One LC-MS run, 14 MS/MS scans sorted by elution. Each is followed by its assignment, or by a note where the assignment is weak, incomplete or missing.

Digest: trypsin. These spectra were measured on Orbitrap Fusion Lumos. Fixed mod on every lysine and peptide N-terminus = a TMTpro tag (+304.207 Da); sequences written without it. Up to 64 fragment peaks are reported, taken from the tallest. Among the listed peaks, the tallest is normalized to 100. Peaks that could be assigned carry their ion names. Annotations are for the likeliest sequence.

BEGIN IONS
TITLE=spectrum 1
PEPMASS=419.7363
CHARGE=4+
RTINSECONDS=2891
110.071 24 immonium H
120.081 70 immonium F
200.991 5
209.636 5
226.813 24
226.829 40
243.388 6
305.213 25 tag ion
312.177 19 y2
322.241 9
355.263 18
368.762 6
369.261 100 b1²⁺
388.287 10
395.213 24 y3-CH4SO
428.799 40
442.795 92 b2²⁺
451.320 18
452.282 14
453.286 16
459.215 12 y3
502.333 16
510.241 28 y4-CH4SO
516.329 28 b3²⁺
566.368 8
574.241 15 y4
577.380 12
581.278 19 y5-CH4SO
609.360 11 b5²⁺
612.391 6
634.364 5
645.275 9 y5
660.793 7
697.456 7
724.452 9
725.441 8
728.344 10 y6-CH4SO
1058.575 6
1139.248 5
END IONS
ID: KFFADM(+15.99)HR
Est. probability: 0.99
Runners-up: n/a
Observed mass: 1674.916 Da

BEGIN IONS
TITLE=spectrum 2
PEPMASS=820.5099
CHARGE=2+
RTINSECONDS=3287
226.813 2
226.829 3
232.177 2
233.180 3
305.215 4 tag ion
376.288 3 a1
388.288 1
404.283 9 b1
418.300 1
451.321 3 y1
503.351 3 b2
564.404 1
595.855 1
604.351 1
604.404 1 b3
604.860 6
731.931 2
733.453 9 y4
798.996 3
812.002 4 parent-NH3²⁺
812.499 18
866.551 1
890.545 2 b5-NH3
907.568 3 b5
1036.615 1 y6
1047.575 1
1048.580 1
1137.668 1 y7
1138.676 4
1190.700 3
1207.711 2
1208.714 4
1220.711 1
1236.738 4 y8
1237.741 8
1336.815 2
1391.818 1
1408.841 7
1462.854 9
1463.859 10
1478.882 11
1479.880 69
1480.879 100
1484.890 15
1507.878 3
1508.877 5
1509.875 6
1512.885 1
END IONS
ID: VVTFRPGQK
Est. probability: 0.90
Runners-up: n/a
Observed mass: 1639.005 Da

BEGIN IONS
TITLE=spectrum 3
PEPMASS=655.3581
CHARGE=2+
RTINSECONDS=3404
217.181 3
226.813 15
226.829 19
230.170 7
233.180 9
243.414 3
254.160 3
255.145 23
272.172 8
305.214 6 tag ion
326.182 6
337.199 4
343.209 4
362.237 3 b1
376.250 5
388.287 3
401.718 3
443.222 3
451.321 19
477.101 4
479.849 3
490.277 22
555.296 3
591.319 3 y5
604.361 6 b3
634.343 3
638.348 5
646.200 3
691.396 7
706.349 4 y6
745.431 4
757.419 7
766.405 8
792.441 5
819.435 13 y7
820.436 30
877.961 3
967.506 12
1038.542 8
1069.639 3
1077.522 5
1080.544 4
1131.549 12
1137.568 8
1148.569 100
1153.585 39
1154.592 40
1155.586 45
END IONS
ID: GELDVGLM(+15.99)R
Est. probability: 0.45
Runners-up: another sequence or form (0.55)
Observed mass: 1308.702 Da

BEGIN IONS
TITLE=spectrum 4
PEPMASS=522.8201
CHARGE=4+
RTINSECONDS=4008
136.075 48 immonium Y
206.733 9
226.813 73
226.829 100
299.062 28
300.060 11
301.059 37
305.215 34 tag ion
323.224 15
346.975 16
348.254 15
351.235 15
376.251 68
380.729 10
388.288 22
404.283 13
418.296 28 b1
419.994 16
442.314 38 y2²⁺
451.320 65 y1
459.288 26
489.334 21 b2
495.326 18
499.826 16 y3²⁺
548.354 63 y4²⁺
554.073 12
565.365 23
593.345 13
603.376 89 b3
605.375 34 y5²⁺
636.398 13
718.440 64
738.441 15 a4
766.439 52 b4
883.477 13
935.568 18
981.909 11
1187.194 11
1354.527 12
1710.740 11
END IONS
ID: LANYLNPDKK
Est. probability: 0.99
Runners-up: n/a
Observed mass: 2087.251 Da

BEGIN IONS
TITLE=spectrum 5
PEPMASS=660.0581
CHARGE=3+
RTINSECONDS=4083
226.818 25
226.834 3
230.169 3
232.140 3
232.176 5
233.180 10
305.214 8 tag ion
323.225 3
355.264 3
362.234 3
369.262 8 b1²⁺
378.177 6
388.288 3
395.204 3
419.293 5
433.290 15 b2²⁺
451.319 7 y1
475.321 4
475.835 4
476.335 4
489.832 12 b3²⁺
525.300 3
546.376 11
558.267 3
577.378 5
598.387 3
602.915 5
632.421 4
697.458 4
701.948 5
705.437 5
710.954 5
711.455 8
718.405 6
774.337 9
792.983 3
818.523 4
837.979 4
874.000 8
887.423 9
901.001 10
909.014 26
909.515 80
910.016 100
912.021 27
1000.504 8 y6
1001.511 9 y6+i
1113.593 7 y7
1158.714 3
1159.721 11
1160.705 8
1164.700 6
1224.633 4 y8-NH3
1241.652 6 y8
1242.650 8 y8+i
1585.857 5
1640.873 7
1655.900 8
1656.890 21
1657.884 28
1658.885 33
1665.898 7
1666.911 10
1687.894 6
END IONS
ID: KQIEGMTMK
Est. probability: 0.65
Runners-up: another sequence or form (0.35)
Observed mass: 1977.152 Da

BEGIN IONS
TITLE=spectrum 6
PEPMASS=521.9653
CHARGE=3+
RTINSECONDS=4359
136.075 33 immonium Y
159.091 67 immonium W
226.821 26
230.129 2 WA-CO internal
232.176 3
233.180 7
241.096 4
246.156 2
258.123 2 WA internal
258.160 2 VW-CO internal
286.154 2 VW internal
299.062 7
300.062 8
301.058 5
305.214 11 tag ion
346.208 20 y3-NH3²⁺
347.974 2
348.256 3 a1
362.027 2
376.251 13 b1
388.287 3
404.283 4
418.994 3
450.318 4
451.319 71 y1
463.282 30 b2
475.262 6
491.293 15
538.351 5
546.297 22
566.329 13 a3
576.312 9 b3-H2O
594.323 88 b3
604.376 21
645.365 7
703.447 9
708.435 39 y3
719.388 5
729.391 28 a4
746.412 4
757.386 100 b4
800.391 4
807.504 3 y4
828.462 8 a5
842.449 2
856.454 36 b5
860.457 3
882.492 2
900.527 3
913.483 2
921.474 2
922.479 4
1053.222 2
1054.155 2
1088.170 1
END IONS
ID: ASMYVWAK
Est. probability: 0.98
Runners-up: n/a
Observed mass: 1562.874 Da

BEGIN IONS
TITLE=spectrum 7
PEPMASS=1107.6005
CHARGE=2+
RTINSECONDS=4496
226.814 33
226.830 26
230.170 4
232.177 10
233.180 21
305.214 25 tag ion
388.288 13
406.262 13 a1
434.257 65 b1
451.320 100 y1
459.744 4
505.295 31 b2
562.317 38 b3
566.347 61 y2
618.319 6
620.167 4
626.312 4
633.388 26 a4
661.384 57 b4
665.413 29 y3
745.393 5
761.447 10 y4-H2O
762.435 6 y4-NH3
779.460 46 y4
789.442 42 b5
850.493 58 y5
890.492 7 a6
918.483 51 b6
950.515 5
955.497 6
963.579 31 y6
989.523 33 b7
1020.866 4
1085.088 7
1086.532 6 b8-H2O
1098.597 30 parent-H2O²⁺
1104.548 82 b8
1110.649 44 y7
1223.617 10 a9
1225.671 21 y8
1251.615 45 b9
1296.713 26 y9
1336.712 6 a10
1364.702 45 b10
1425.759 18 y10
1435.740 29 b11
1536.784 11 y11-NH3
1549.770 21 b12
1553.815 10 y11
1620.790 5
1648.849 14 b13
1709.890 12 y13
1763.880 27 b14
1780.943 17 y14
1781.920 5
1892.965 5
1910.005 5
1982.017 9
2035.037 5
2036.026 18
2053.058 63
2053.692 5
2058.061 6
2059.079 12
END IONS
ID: EAGVQEADFLANVDK
Est. probability: 0.99
Runners-up: n/a
Observed mass: 2213.186 Da

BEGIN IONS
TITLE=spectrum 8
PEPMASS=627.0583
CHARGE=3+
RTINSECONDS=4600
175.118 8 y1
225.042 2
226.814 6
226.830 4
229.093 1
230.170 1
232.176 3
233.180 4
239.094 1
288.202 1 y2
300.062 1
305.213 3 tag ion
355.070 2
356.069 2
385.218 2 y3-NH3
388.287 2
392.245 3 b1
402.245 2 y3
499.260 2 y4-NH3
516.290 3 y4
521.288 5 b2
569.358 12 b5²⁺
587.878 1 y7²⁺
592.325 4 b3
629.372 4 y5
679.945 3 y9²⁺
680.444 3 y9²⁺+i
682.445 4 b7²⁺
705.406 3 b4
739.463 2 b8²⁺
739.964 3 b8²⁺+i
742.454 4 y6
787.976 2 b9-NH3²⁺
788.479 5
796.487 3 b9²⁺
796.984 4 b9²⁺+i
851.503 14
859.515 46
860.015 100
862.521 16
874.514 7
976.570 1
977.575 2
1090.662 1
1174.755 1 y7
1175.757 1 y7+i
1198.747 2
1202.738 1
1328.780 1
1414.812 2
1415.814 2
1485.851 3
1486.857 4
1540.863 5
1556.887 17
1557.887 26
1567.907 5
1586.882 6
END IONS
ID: SEALKILNNIR
Est. probability: 0.99
Runners-up: n/a
Observed mass: 1878.153 Da

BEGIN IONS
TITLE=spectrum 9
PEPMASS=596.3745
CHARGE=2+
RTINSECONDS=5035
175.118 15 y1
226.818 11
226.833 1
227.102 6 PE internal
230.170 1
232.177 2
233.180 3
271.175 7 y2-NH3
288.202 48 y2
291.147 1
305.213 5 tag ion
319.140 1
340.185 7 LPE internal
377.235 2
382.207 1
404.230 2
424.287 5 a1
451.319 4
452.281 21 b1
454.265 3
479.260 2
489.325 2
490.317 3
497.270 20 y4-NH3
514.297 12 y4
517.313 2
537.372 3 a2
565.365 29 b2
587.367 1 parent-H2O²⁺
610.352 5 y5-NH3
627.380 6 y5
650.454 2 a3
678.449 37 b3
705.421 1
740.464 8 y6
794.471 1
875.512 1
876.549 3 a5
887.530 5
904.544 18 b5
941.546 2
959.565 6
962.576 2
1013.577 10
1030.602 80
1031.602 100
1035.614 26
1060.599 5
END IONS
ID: FILPELR
Est. probability: 0.95
Runners-up: n/a
Observed mass: 1190.734 Da

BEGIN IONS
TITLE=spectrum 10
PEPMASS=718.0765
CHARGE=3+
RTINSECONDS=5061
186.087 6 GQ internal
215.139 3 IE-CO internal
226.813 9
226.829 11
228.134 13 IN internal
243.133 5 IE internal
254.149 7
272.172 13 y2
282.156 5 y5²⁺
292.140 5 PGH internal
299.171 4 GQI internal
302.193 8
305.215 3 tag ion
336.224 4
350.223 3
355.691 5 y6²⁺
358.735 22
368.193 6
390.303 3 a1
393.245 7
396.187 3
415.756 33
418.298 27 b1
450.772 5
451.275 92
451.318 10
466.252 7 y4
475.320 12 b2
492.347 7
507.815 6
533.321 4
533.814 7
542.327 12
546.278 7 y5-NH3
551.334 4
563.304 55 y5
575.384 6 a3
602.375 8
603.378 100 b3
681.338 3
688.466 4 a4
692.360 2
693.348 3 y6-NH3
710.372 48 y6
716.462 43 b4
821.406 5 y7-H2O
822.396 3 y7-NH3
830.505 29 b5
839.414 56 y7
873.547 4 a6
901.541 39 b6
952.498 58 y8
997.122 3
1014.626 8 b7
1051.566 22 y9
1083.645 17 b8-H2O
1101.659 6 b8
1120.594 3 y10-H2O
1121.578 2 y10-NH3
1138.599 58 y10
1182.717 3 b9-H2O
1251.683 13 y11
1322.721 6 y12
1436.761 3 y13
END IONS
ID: IGQINALSVIEFPGHPR
Est. probability: 0.99
Runners-up: n/a
Observed mass: 2151.208 Da

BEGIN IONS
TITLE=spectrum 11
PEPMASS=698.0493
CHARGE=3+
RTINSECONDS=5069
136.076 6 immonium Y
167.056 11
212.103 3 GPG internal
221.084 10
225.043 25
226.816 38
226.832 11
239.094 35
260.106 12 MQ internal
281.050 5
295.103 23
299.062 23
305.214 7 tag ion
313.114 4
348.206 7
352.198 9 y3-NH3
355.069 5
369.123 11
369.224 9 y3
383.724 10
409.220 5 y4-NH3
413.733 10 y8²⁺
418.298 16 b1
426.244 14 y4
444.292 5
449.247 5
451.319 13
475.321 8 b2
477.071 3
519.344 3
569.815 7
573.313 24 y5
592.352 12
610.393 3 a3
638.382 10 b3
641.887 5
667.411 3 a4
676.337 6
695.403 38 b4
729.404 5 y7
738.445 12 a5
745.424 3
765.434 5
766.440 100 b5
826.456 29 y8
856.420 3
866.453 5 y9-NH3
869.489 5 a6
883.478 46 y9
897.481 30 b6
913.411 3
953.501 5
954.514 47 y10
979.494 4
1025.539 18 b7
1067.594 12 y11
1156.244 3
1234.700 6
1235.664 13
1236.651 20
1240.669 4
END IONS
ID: LGYGAMQLAGPGVFGPPR
Est. probability: 0.99
Runners-up: n/a
Observed mass: 2091.126 Da

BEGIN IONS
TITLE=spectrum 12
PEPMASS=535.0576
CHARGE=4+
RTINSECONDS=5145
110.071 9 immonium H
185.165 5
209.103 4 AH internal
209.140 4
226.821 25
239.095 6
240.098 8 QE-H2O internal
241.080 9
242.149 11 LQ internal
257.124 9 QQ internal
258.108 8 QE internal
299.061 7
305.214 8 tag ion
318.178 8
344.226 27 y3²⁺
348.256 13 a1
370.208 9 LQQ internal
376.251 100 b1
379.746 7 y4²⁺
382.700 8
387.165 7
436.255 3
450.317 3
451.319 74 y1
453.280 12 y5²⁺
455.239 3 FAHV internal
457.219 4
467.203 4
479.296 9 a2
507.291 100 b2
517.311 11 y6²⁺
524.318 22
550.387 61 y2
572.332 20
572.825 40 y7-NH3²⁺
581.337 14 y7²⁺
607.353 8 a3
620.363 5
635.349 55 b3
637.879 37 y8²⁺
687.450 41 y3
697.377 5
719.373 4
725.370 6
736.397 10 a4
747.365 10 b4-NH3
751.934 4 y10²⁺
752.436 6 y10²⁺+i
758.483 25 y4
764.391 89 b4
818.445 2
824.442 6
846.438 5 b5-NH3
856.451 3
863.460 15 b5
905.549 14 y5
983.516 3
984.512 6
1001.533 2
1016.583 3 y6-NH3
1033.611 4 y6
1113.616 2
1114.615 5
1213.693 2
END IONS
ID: AMQEVLQQFAHVK
Est. probability: 0.99
Runners-up: n/a
Observed mass: 2136.201 Da

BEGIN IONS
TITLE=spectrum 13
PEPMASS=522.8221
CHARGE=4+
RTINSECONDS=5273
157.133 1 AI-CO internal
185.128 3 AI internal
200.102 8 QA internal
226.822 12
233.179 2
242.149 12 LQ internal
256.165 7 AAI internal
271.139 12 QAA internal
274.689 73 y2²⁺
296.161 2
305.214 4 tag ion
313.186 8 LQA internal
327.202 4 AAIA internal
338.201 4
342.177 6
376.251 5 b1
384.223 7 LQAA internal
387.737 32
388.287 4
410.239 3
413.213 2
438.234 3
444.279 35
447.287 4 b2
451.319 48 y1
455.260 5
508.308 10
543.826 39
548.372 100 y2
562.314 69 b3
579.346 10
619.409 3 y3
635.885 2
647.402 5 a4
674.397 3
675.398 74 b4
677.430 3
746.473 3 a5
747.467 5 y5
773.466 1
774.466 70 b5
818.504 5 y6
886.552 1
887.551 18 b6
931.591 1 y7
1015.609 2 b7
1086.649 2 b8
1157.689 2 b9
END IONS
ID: AADIVLQAAIAAGAPK
Est. probability: 0.99
Runners-up: n/a
Observed mass: 2087.259 Da

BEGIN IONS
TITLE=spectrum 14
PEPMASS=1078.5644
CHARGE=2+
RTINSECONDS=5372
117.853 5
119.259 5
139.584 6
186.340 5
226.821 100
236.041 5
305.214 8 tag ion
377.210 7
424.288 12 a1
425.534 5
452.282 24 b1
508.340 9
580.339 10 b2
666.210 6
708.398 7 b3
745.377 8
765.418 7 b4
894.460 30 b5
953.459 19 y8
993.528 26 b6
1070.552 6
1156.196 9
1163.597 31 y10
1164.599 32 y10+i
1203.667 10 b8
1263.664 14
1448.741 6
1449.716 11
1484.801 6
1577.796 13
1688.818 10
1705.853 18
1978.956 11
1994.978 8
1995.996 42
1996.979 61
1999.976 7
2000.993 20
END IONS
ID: FQQGEVPLPSFWGGFR
Est. probability: 0.90
Runners-up: n/a
Observed mass: 2155.114 Da